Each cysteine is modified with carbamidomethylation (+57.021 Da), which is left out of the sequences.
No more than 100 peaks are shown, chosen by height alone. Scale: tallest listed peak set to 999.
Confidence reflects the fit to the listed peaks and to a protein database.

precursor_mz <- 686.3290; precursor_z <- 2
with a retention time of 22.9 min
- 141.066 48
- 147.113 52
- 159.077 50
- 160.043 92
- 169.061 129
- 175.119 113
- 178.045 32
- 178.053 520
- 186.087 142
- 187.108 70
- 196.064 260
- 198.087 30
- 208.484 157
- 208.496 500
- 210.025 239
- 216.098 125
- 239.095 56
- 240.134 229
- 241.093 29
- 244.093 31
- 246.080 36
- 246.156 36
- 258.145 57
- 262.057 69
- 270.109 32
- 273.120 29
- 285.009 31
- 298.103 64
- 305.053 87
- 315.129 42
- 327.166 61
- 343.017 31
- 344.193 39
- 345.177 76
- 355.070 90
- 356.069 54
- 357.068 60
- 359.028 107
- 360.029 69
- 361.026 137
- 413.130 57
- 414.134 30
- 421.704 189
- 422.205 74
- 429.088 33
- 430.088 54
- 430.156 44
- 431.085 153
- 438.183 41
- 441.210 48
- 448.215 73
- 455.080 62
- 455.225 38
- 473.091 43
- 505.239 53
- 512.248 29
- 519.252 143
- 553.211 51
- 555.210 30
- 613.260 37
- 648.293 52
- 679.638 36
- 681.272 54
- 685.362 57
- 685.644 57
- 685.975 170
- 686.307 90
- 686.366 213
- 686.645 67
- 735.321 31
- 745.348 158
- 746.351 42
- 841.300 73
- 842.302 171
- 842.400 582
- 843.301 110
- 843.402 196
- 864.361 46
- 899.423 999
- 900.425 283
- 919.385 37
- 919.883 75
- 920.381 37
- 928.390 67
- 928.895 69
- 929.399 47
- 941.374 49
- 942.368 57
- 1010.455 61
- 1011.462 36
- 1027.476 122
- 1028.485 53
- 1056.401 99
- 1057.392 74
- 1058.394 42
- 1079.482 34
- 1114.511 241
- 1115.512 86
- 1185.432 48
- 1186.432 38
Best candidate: ASVSQGPPEAGSER (very strong, 99%)
Theoretical neutral mass: 1370.6426 Da; Error: +0.6 ppm; Bonds covered: 10 of 13; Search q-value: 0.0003; Protein: Endothelin-3 (Edn3, P48299); Protein positions: 31-44; Protein's organism: Mus musculus; Measured neutral mass: 1370.643 Da
Fragment matches:
  175.119 y1
  448.215 y4
  519.252 y5
  648.293 y6
  745.348 y7
  842.400 y8
  421.704 y8(2+)
  899.423 y9
  1027.476 y10
  1114.511 y11
  159.077 b2
  258.145 b3
  345.177 b4
  441.210 y9-H2O(2+)
  1010.455 y10-NH3
  505.239 y10-H2O(2+)
  141.066 b2-H2O
  240.134 b3-H2O
  327.166 b4-H2O
  455.225 b5-H2O
  512.248 b6-H2O
  186.087 int(QG)
  187.108 int(SV)
  198.087 int(SQ-H2O)
  216.098 int(SQ)
  273.120 int(SQG)
  422.205 y8(2+) M+1
  746.351 y7 M+1
  843.402 y8 M+1
  900.425 y9 M+1
  1011.462 y10-NH3 M+1
  1028.485 y10 M+1
  1115.512 y11 M+1

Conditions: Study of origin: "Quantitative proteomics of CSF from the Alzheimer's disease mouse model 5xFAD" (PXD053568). Species sampled: Mus musculus. Experimental condition: material: cerebrospinal fluid. enzyme=trypsin. Data were collected with HCD fragmentation on Q Exactive HF.